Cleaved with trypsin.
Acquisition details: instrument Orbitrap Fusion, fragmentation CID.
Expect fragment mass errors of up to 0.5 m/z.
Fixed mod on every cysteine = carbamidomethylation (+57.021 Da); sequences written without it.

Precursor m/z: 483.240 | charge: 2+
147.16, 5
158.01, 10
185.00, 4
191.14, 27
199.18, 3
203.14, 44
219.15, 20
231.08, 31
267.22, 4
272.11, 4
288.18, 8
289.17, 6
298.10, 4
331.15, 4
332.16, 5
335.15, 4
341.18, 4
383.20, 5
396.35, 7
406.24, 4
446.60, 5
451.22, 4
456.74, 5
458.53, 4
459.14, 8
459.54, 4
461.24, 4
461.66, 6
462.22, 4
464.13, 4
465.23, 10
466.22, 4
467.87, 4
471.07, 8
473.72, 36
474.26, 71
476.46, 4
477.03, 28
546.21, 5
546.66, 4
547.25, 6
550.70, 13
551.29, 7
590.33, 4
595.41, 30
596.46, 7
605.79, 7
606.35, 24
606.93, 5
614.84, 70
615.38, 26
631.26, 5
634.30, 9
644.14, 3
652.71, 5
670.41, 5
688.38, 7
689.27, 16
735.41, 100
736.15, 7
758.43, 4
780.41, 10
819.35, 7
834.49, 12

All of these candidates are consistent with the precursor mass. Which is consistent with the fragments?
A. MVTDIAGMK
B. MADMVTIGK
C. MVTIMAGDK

Choose A, MVTDIAGMK.

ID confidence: high
Annotation:
mz,ion
147.16,y_1+
203.14,a_2+
231.08,b_2+
332.16,b_3+
335.15,y_3+
406.24,y_4+
474.26,precursor-H2O++
631.26,b_6+
634.30,y_6+
670.41,b_7-H2O+
688.38,b_7+
735.41,y_7+
819.35,b_8+
834.49,y_8+